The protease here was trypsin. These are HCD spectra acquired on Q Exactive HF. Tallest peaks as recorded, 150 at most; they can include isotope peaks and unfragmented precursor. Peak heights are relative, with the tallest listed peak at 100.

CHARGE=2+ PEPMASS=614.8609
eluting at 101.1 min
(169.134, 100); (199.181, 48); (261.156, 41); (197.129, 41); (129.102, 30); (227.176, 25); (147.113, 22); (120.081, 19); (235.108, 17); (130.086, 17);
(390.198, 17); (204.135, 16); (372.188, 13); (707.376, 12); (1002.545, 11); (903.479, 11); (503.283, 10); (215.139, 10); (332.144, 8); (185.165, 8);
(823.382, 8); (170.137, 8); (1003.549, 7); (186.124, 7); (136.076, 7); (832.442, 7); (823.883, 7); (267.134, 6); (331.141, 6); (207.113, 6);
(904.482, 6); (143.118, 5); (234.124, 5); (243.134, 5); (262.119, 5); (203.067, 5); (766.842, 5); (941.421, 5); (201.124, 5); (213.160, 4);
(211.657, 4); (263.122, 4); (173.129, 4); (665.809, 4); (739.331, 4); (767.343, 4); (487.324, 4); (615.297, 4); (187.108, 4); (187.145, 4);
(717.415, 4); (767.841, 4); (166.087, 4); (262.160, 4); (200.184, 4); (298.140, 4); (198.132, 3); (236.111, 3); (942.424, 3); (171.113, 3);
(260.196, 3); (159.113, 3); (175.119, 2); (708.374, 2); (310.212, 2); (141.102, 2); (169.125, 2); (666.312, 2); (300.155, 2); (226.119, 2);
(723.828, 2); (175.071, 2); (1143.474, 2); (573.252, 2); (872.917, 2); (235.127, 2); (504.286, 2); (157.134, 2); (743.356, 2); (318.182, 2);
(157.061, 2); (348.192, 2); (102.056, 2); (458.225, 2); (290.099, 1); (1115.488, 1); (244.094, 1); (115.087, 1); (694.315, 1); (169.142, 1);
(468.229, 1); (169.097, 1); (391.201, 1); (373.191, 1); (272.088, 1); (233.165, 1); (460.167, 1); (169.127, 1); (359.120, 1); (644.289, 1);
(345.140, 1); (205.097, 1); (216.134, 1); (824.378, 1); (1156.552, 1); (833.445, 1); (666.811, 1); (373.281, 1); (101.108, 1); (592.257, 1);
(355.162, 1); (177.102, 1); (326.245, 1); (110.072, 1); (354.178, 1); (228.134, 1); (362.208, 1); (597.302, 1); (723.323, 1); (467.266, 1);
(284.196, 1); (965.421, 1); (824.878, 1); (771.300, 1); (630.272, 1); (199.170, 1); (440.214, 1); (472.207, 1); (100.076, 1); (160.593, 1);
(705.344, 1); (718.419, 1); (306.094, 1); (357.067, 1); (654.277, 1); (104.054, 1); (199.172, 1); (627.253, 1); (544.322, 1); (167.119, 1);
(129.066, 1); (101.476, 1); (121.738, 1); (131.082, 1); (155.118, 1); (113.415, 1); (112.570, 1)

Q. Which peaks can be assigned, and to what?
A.
- 101.11: imm. K
- 102.06: imm. E
- 129.10: y1-H2O
- 130.09: y1-NH3
- 147.11: y1
- 199.18: a2
- 200.18: a2 13C
- 227.18: b2
- 260.20: y2
- 284.20: int IVA
- 326.25: b3
- 345.14: int TEN
- 373.28: y3
- 458.23: int TENL
- 460.17: int DTEN
- 487.32: y4
- 717.42: y6
- 718.42: y6 13C
- 832.44: y7
- 833.45: y7 13C
- 903.48: y8
- 904.48: y8 13C
- 1002.55: y9
- 1003.55: y9 13C

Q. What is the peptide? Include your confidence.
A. LIVADTENLLK
ID confidence: 0.99

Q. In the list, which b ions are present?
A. b2 and b3.

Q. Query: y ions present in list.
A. y1, y2, y3, y4, y6, y7, y8 and y9.

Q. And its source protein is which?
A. Dolichyl-diphosphooligosaccharide--protein glycosyltransferase 48 kDa subunit (DDOST, P39656), residues 172 to 182.